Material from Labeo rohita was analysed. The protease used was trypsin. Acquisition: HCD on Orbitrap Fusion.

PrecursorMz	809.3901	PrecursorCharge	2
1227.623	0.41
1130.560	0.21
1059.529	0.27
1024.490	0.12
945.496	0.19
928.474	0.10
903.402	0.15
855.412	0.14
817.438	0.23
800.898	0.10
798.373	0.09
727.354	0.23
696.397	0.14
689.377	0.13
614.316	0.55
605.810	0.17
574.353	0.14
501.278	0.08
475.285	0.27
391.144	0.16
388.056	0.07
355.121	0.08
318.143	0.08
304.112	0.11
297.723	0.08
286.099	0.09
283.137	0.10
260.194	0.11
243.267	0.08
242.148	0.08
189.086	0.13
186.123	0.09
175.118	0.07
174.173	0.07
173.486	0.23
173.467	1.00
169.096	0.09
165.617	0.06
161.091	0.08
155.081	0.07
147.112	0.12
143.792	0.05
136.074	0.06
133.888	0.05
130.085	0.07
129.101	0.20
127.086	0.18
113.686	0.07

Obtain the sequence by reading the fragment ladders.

The precursor ion at m/z 809.3901 carries charge 2+, so its neutral mass is 1616.766 Da.

We read the y series from the C-terminus, starting from water plus a proton (19.018):
y1 147.112: +128.094 = K
y2 260.194: +113.082 = L/I
y4 475.285: +215.091 = a gap that fits N + T, or Q + S (order open)
y5 574.353: +99.068 = V
y6 689.377: +115.024 = D
y7 817.438: +128.061 = Q
y8 945.496: +128.058 = Q
y9 1059.529: +114.033 = N
y10 1130.560: +71.031 = A
y11 1227.623: +97.063 = P
From the last y ion to the intact peptide (MH+): 390.15 = an unresolved gap

Start at 1.007 (a proton) and follow the b series from the N-terminus:
b2 189.086: +188.079 = a gap that fits G + M, or S + T (order open)
b3 304.112: +115.026 = D
b4 391.144: +87.032 = S

Combined: {188.079}DSPANQQDV{215.091}LK. These steps give only the mass of each gap. L stands for leucine or isoleucine, which have the same mass.

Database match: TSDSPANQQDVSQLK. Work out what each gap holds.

The gap of 188.079 is TS, calculated 188.080.
The gap of 215.091 is SQ, calculated 215.091.
Whole peptide: calculated 1616.764 Da, measured 1616.766.

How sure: secure, 99%
Assigned peaks:
y1	147.11
y2	260.19
y4	475.29
y5	574.35
y6	689.38
y7	817.44
y8	945.50
y9	1059.53
y10	1130.56
y11	1227.62
y11²⁺	614.32
b2	189.09
b3	304.11
b4	391.14
y1-H2O	129.10
y1-NH3	130.09
y8-NH3	928.47
y11-NH3²⁺	605.81
b3-H2O	286.10
a2	161.09
internal PA	169.10
internal QL	242.15
internal PAN	283.14